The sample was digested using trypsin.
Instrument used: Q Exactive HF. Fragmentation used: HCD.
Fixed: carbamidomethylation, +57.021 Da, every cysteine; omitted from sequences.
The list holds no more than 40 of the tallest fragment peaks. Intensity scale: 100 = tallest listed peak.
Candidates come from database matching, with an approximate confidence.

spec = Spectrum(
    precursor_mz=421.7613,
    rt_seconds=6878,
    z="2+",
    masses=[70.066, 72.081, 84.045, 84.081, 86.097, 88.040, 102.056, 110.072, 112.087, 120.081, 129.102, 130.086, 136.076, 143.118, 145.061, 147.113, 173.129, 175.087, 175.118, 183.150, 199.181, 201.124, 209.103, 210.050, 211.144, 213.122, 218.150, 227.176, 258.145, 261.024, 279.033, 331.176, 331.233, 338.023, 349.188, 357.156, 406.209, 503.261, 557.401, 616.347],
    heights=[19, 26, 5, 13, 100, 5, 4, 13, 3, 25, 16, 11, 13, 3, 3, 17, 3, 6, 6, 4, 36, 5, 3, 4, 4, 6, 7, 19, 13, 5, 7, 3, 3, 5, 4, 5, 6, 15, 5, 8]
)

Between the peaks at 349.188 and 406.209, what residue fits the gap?
A difference of 57.021 is observed; it matches glycine (G), residue mass 57.021.

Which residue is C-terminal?
Lysine, K.

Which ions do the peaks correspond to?
70.066 P immonium | 84.081 K-NH3 immonium | 86.097 L/I immonium | 129.102 y1-H2O | 130.086 y1-NH3 | 147.113 y1 | 183.150 LP-CO internal | 199.181 a2 | 211.144 LP internal | 227.176 b2 | 331.176 y2-H2O | 349.188 y2 | 357.156 PGW(ox) internal | 406.209 y3 | 503.261 y4 | 616.347 y5

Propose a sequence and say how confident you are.
1. LILPGW(ox)K (prob. 90%)

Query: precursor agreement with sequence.
The calculated value is m/z 421.7604, and the resulting error is +2.2 ppm.

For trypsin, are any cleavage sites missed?
Missed sites: 0.

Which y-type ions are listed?
y1, y2, y3, y4 and y5.